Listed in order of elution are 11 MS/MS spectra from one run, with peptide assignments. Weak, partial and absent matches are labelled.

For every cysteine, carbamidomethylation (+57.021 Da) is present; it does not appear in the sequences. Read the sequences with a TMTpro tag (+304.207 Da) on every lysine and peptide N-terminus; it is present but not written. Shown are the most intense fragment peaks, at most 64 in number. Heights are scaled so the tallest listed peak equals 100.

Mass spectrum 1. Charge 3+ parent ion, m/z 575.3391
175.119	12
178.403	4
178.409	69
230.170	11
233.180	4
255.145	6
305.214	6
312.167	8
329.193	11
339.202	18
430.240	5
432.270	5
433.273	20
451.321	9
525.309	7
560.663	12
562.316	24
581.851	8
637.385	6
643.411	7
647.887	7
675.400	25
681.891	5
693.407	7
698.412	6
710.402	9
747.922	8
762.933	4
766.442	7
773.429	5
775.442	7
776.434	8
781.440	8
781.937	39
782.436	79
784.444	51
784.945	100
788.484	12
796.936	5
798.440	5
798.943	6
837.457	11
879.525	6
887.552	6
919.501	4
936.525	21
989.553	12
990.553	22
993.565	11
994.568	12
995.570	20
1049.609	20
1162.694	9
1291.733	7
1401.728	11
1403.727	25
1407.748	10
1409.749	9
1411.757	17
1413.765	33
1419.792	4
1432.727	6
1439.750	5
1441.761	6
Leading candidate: GAELLVLLVNHGQG, probability 0.80
Peak labels:
175.119	12	none
178.403	4	none
178.409	69	none
230.170	11	none
233.180	4	none
255.145	6	none
305.214	6	cleaved tag
312.167	8	none
329.193	11	none
339.202	18	none
430.240	5	none
432.270	5	none
433.273	20	b2
451.321	9	none
525.309	7	y10 2+
560.663	12	none
562.316	24	b3
581.851	8	y11 2+
637.385	6	none
643.411	7	none
647.887	7	none
675.400	25	b4
681.891	5	y13 2+
693.407	7	none
698.412	6	none
710.402	9	none
747.922	8	none
762.933	4	none
766.442	7	none
773.429	5	none
775.442	7	none
776.434	8	none
781.440	8	none
781.937	39	none
782.436	79	none
784.444	51	none
784.945	100	none
788.484	12	b5
796.936	5	none
798.440	5	none
798.943	6	none
837.457	11	y8
879.525	6	none
887.552	6	b6
919.501	4	y9-NH3
936.525	21	y9
989.553	12	none
990.553	22	none
993.565	11	none
994.568	12	none
995.570	20	none
1049.609	20	y10
1162.694	9	y11
1291.733	7	y12
1401.728	11	none
1403.727	25	none
1407.748	10	none
1409.749	9	none
1411.757	17	none
1413.765	33	none
1419.792	4	none
1432.727	6	none
1439.750	5	none
1441.761	6	none

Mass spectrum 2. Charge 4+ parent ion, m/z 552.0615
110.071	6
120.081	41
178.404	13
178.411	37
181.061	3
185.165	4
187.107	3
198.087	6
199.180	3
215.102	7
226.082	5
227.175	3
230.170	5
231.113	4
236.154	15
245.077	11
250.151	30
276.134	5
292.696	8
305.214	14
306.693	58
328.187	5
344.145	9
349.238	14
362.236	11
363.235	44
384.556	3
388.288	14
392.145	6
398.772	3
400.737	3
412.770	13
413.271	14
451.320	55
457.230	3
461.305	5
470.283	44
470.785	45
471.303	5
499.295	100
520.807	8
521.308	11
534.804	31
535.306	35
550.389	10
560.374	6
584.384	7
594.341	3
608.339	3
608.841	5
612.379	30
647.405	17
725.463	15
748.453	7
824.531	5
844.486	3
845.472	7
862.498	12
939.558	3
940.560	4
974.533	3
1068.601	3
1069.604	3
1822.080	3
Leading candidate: GHIIVDEFQNTN(-nh3)VK, probability 0.70
Peak labels:
110.071	6	imm(H)
120.081	41	imm(F)
178.404	13	none
178.411	37	none
181.061	3	none
185.165	4	none
187.107	3	internal VD-CO
198.087	6	none
199.180	3	internal II-CO
215.102	7	internal VD
226.082	5	none
227.175	3	internal II
230.170	5	none
231.113	4	none
236.154	15	none
245.077	11	internal DE
250.151	30	b2 2+
276.134	5	internal FQ
292.696	8	none
305.214	14	cleaved tag
306.693	58	b3 2+
328.187	5	internal IVD
344.145	9	internal VDE
349.238	14	none
362.236	11	b1
363.235	44	b4 2+
384.556	3	none
388.288	14	none
392.145	6	internal DEF
398.772	3	none
400.737	3	none
412.770	13	b5 2+
413.271	14	b5 2+ isotope
451.320	55	y1
457.230	3	internal IVDE
461.305	5	none
470.283	44	b6 2+
470.785	45	b6 2+ isotope
471.303	5	a2
499.295	100	b2
520.807	8	none
521.308	11	none
534.804	31	b7 2+
535.306	35	b7 2+ isotope
550.389	10	y2
560.374	6	none
584.384	7	a3
594.341	3	none
608.339	3	b8 2+
608.841	5	b8 2+ isotope
612.379	30	b3
647.405	17	y3
725.463	15	b4
748.453	7	y4
824.531	5	b5
844.486	3	y5-H2O
845.472	7	y5-NH3
862.498	12	y5
939.558	3	b6
940.560	4	b6 isotope
974.533	3	none
1068.601	3	b7
1069.604	3	b7 isotope
1822.080	3	none

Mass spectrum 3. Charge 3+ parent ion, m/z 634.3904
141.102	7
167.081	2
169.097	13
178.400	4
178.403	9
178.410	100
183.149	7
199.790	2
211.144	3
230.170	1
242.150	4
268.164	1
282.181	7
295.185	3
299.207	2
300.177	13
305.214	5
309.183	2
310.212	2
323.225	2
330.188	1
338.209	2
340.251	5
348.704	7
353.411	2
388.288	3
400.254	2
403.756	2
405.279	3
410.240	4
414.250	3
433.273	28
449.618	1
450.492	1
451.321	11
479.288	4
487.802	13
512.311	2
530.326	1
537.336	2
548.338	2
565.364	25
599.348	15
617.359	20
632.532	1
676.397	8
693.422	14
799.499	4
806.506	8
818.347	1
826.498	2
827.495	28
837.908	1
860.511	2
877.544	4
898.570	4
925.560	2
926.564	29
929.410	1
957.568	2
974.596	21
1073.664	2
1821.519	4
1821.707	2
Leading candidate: QPSPIVPALQNK as its M+1 isotope, probability 0.99
Bonds covered: 10 of 11
Peak labels:
141.102	7	internal PA-CO
167.081	2	none
169.097	13	internal PA
178.400	4	none
178.403	9	none
178.410	100	none
183.149	7	internal PI-CO
199.790	2	none
211.144	3	internal PI
230.170	1	none
242.150	4	internal LQ
268.164	1	internal VPA
282.181	7	internal PAL
295.185	3	none
299.207	2	none
300.177	13	none
305.214	5	cleaved tag
309.183	2	none
310.212	2	internal PIV
323.225	2	none
330.188	1	none
338.209	2	none
340.251	5	none
348.704	7	none
353.411	2	none
388.288	3	none
400.254	2	none
403.756	2	y4 2+
405.279	3	a1
410.240	4	internal PALQ
414.250	3	none
433.273	28	b1
449.618	1	none
450.492	1	none
451.321	11	y1
479.288	4	y6-NH3 2+
487.802	13	y6 2+
512.311	2	b2-H2O
530.326	1	b2
537.336	2	y7 2+
548.338	2	y2-NH3
565.364	25	y2
599.348	15	b3-H2O
617.359	20	b3
632.532	1	none
676.397	8	y3-NH3
693.422	14	y3
799.499	4	a5
806.506	8	y4
818.347	1	none
826.498	2	none
827.495	28	b5
837.908	1	none
860.511	2	y5-NH3
877.544	4	y5
898.570	4	a6
925.560	2	none
926.564	29	b6
929.410	1	none
957.568	2	y6-NH3
974.596	21	y6
1073.664	2	y7
1821.519	4	none
1821.707	2	none

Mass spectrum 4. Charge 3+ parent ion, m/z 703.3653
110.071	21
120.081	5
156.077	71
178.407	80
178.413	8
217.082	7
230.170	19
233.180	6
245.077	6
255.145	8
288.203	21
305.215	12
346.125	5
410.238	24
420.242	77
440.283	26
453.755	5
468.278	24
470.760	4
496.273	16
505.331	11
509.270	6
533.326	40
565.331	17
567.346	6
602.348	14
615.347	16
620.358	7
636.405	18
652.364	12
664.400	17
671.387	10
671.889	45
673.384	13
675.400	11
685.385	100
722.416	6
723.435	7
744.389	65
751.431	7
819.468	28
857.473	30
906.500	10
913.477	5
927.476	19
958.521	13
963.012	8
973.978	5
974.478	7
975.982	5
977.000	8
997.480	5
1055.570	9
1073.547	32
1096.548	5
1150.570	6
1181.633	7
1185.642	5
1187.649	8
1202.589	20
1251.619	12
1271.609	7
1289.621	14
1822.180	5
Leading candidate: YDP(ox)PLEDGAMPSARLR, probability 0.20 / YDPP(ox)LEDGAMPSARLR, probability 0.20
Peak labels (first sequence):
110.071	21	none
120.081	5	none
156.077	71	none
178.407	80	none
178.413	8	none
217.082	7	none
230.170	19	none
233.180	6	none
245.077	6	none
255.145	8	none
288.203	21	y2
305.215	12	cleaved tag
346.125	5	none
410.238	24	none
420.242	77	none
440.283	26	a1
453.755	5	none
468.278	24	b1
470.760	4	y9-H2O 2+
496.273	16	none
505.331	11	none
509.270	6	none
533.326	40	none
565.331	17	none
567.346	6	none
602.348	14	none
615.347	16	none
620.358	7	none
636.405	18	none
652.364	12	none
664.400	17	none
671.387	10	none
671.889	45	none
673.384	13	none
675.400	11	none
685.385	100	none
722.416	6	none
723.435	7	none
744.389	65	none
751.431	7	none
819.468	28	none
857.473	30	none
906.500	10	b5
913.477	5	none
927.476	19	none
958.521	13	y9
963.012	8	none
973.978	5	none
974.478	7	none
975.982	5	none
977.000	8	none
997.480	5	none
1055.570	9	none
1073.547	32	y10
1096.548	5	none
1150.570	6	b7
1181.633	7	none
1185.642	5	none
1187.649	8	none
1202.589	20	y11
1251.619	12	none
1271.609	7	none
1289.621	14	none
1822.180	5	none

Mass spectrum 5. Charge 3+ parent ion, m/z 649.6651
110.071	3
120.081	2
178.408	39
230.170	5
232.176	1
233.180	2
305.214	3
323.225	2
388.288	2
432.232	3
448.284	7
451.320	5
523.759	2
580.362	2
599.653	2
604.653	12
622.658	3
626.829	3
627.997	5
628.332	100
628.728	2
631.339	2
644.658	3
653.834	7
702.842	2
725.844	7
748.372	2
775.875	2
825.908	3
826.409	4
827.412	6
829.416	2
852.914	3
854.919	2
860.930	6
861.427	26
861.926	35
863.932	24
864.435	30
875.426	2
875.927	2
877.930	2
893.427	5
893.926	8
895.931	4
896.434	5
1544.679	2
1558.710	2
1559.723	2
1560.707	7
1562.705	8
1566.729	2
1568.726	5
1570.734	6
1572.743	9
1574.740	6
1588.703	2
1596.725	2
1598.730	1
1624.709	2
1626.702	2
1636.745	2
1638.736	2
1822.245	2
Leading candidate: unknown

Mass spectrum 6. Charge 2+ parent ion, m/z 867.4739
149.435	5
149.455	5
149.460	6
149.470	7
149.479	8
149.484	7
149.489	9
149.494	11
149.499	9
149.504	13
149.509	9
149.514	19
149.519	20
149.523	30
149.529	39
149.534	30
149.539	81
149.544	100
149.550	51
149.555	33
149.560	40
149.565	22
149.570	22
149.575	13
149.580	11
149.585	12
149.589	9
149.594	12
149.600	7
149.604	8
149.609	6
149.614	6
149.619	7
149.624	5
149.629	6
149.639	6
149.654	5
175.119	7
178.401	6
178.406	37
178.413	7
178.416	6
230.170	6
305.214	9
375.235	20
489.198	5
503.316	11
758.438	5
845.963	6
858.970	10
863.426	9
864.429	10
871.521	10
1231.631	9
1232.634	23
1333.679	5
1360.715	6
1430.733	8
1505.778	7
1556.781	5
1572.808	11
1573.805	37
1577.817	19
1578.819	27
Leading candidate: PTPTGIPEFDLSR, probability 0.65
Peak labels:
149.435	5	none
149.455	5	none
149.460	6	none
149.470	7	none
149.479	8	none
149.484	7	none
149.489	9	none
149.494	11	none
149.499	9	none
149.504	13	none
149.509	9	none
149.514	19	none
149.519	20	none
149.523	30	none
149.529	39	none
149.534	30	none
149.539	81	none
149.544	100	none
149.550	51	none
149.555	33	none
149.560	40	none
149.565	22	none
149.570	22	none
149.575	13	none
149.580	11	none
149.585	12	none
149.589	9	none
149.594	12	none
149.600	7	none
149.604	8	none
149.609	6	none
149.614	6	none
149.619	7	none
149.624	5	none
149.629	6	none
149.639	6	none
149.654	5	none
175.119	7	y1
178.401	6	none
178.406	37	none
178.413	7	none
178.416	6	none
230.170	6	none
305.214	9	cleaved tag
375.235	20	y3
489.198	5	none
503.316	11	b2
758.438	5	b5
845.963	6	none
858.970	10	none
863.426	9	y7
864.429	10	none
871.521	10	b6
1231.631	9	y11
1232.634	23	none
1333.679	5	none
1360.715	6	none
1430.733	8	none
1505.778	7	none
1556.781	5	none
1572.808	11	none
1573.805	37	none
1577.817	19	none
1578.819	27	none

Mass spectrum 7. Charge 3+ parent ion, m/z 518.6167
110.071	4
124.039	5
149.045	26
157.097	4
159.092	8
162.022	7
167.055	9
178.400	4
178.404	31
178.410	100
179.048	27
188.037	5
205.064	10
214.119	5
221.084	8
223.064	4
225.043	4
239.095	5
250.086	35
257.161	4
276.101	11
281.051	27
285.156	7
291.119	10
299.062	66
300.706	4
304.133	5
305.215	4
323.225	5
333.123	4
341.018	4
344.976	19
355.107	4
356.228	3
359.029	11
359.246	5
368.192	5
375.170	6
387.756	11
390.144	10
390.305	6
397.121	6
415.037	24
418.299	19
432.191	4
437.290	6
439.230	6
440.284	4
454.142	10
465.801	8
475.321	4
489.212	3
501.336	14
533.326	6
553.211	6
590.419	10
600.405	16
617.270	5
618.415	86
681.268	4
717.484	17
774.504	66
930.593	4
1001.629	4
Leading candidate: ITVVGVGAVGM(ox)AC, probability 0.99
Precursor mass error: +0.3 ppm
Bonds covered: 11 of 12
Peak labels:
110.071	4	none
124.039	5	none
149.045	26	none
157.097	4	none
159.092	8	none
162.022	7	none
167.055	9	none
178.400	4	none
178.404	31	none
178.410	100	none
179.048	27	y1
188.037	5	none
205.064	10	none
214.119	5	internal GVG
221.084	8	none
223.064	4	none
225.043	4	none
239.095	5	none
250.086	35	y2
257.161	4	none
276.101	11	internal GM(ox)A
281.051	27	none
285.156	7	internal GVGA
291.119	10	none
299.062	66	none
300.706	4	none
304.133	5	internal VGM(ox)
305.215	4	cleaved tag
323.225	5	none
333.123	4	y3-CH4SO
341.018	4	none
344.976	19	none
355.107	4	none
356.228	3	none
359.029	11	none
359.246	5	none
368.192	5	none
375.170	6	internal AVGM(ox)
387.756	11	none
390.144	10	y4-CH4SO
390.305	6	a1
397.121	6	y3
415.037	24	none
418.299	19	b1
432.191	4	none
437.290	6	none
439.230	6	none
440.284	4	none
454.142	10	y4
465.801	8	none
475.321	4	none
489.212	3	y5-CH4SO
501.336	14	b2-H2O
533.326	6	none
553.211	6	y5
590.419	10	a3
600.405	16	b3-H2O
617.270	5	y7-CH4SO
618.415	86	b3
681.268	4	y7
717.484	17	b4
774.504	66	b5
930.593	4	b7
1001.629	4	b8

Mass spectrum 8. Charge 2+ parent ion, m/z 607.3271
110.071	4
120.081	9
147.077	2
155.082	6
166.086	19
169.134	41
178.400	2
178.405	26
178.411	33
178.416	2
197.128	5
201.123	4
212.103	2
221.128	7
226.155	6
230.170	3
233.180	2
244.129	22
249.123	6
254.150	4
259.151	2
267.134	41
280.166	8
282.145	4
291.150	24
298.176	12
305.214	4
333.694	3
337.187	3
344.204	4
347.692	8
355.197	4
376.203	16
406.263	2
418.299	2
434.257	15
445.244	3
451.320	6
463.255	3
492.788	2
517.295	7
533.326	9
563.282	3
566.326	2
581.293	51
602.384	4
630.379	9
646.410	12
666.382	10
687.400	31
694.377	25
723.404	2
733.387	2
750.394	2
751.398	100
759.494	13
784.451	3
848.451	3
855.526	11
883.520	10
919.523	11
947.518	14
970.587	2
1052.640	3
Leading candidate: EM(ox)LGPVTF, probability 0.99
Precursor mass error: +0.9 ppm
Bonds covered: 7 of 7
Peak labels:
110.071	4	none
120.081	9	imm(F)
147.077	2	none
155.082	6	internal GP
166.086	19	y1
169.134	41	internal PV-CO
178.400	2	none
178.405	26	none
178.411	33	none
178.416	2	none
197.128	5	internal PV
201.123	4	internal VT
212.103	2	none
221.128	7	none
226.155	6	none
230.170	3	none
233.180	2	none
244.129	22	none
249.123	6	y2-H2O
254.150	4	internal GPV
259.151	2	none
267.134	41	y2
280.166	8	internal PVT-H2O
282.145	4	none
291.150	24	none
298.176	12	internal PVT
305.214	4	cleaved tag
333.694	3	none
337.187	3	none
344.204	4	none
347.692	8	none
355.197	4	internal GPVT
376.203	16	none
406.263	2	a1
418.299	2	none
434.257	15	b1
445.244	3	y4-H2O
451.320	6	none
463.255	3	y4
492.788	2	none
517.295	7	b2-CH4SO
533.326	9	none
563.282	3	b2-H2O
566.326	2	none
581.293	51	b2
602.384	4	none
630.379	9	b3-CH4SO
646.410	12	none
666.382	10	a3
687.400	31	b4-CH4SO
694.377	25	b3
723.404	2	a4
733.387	2	b4-H2O
750.394	2	none
751.398	100	b4
759.494	13	none
784.451	3	b5-CH4SO
848.451	3	b5
855.526	11	none
883.520	10	b6-CH4SO
919.523	11	a6
947.518	14	b6
970.587	2	none
1052.640	3	none

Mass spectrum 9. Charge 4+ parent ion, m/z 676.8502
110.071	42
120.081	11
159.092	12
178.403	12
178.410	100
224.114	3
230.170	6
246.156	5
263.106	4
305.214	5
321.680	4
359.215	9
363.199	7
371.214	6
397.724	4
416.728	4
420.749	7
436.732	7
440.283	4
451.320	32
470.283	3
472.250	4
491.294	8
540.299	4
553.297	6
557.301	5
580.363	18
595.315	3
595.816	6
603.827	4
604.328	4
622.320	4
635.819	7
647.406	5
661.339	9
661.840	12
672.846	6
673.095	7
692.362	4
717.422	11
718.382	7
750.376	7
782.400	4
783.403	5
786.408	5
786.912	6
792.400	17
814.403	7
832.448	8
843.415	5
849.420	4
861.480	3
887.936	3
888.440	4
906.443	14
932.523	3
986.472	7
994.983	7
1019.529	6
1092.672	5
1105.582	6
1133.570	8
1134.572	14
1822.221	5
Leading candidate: WWDNLNHLN(deam)QFVDHEK, probability 0.85 / WWDNLNHLNQ(deam)FVDHEK, probability 0.10
Precursor mass error: +1.0 ppm
Bonds covered: 12 of 15
Peak labels (first sequence):
110.071	42	imm(H)
120.081	11	imm(F)
159.092	12	imm(W)
178.403	12	none
178.410	100	none
224.114	3	none
230.170	6	none
246.156	5	none
263.106	4	none
305.214	5	cleaved tag
321.680	4	none
359.215	9	y3 2+
363.199	7	none
371.214	6	none
397.724	4	none
416.728	4	y4 2+
420.749	7	none
436.732	7	none
440.283	4	none
451.320	32	y1
470.283	3	none
472.250	4	none
491.294	8	b1
540.299	4	none
553.297	6	none
557.301	5	none
580.363	18	y2
595.315	3	y7-NH3 2+
595.816	6	none
603.827	4	y7 2+
604.328	4	y7 2+ isotope
622.320	4	none
635.819	7	b7 2+
647.406	5	none
661.339	9	y8 2+
661.840	12	y8 2+ isotope
672.846	6	none
673.095	7	none
692.362	4	b8 2+
717.422	11	y3
718.382	7	none
750.376	7	none
782.400	4	none
783.403	5	none
786.408	5	y10 2+
786.912	6	y10 2+ isotope
792.400	17	b3
814.403	7	none
832.448	8	y4
843.415	5	none
849.420	4	none
861.480	3	none
887.936	3	none
888.440	4	b4-H2O
906.443	14	b4
932.523	3	none
986.472	7	none
994.983	7	none
1019.529	6	b5
1092.672	5	none
1105.582	6	a6
1133.570	8	b6
1134.572	14	none
1822.221	5	none

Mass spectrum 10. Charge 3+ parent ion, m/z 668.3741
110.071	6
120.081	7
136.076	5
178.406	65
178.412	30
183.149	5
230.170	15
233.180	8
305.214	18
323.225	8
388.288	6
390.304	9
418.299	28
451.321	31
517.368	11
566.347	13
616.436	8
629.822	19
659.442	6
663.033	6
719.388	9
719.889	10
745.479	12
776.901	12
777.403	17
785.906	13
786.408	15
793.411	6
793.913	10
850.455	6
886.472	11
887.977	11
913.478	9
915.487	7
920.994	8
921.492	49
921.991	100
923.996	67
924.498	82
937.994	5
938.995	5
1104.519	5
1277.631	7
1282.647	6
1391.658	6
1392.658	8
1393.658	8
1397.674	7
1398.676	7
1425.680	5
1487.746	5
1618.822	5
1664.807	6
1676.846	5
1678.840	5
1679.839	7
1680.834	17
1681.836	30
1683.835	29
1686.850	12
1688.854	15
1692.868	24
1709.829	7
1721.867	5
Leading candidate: LVVEWQLQDDK with a sodium ion in place of a proton (+21.982 Da); the site is not settled, probability 0.40
Peak labels:
110.071	6	none
120.081	7	none
136.076	5	none
178.406	65	none
178.412	30	none
183.149	5	none
230.170	15	none
233.180	8	none
305.214	18	cleaved tag
323.225	8	none
388.288	6	none
390.304	9	a1
418.299	28	b1
451.321	31	y1
517.368	11	b2
566.347	13	y2
616.436	8	b3
629.822	19	y7 2+
659.442	6	none
663.033	6	none
719.388	9	none
719.889	10	none
745.479	12	b4
776.901	12	none
777.403	17	none
785.906	13	none
786.408	15	none
793.411	6	y10 2+
793.913	10	y10 2+ isotope
850.455	6	none
886.472	11	none
887.977	11	none
913.478	9	none
915.487	7	none
920.994	8	none
921.492	49	none
921.991	100	none
923.996	67	none
924.498	82	none
937.994	5	none
938.995	5	none
1104.519	5	none
1277.631	7	none
1282.647	6	none
1391.658	6	none
1392.658	8	none
1393.658	8	none
1397.674	7	none
1398.676	7	none
1425.680	5	none
1487.746	5	none
1618.822	5	none
1664.807	6	none
1676.846	5	none
1678.840	5	none
1679.839	7	none
1680.834	17	none
1681.836	30	none
1683.835	29	none
1686.850	12	none
1688.854	15	none
1692.868	24	none
1709.829	7	none
1721.867	5	none

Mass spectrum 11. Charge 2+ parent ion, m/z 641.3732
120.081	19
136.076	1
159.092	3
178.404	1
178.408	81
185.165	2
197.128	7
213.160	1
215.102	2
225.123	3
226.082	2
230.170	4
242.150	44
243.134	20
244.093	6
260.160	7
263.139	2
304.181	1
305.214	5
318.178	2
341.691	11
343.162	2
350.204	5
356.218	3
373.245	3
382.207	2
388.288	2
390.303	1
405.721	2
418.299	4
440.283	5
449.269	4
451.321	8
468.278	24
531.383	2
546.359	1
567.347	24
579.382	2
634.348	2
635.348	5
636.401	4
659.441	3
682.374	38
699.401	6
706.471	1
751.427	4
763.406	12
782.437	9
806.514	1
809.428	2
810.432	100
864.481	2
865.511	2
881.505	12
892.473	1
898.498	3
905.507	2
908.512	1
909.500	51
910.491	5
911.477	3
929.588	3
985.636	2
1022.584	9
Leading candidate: YVDQVLQL, probability 0.99
Precursor mass error: +1.4 ppm
Bonds covered: 6 of 7
Peak labels:
120.081	19	none
136.076	1	imm(Y)
159.092	3	none
178.404	1	none
178.408	81	none
185.165	2	internal VL-CO
197.128	7	none
213.160	1	internal VL
215.102	2	internal VD
225.123	3	none
226.082	2	none
230.170	4	none
242.150	44	y2-H2O
243.134	20	y2-NH3
244.093	6	internal DQ
260.160	7	y2
263.139	2	none
304.181	1	none
305.214	5	cleaved tag
318.178	2	none
341.691	11	none
343.162	2	internal VDQ
350.204	5	none
356.218	3	y3-NH3
373.245	3	y3
382.207	2	none
388.288	2	none
390.303	1	none
405.721	2	none
418.299	4	none
440.283	5	a1
449.269	4	none
451.321	8	none
468.278	24	b1
531.383	2	none
546.359	1	none
567.347	24	b2
579.382	2	none
634.348	2	none
635.348	5	none
636.401	4	none
659.441	3	none
682.374	38	b3
699.401	6	none
706.471	1	none
751.427	4	none
763.406	12	none
782.437	9	a4
806.514	1	none
809.428	2	none
810.432	100	b4
864.481	2	none
865.511	2	none
881.505	12	a5
892.473	1	b5-NH3
898.498	3	none
905.507	2	none
908.512	1	none
909.500	51	b5
910.491	5	none
911.477	3	none
929.588	3	none
985.636	2	none
1022.584	9	b6

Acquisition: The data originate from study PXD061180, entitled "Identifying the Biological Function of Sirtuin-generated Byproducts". Sample organism: Homo sapiens. Experimental condition: strain: HCT116; material: cell lysate; extract: soluble fraction after 48-58 °C heat gradient; multiplexed treatments: water control, O-acetyl-ADP-ribose, ADP-ribose, nicotinamide, NAD, AMP (1 mM each). The sample was digested using trypsin. The instrument was Orbitrap Fusion Lumos, and the fragmentation method was HCD.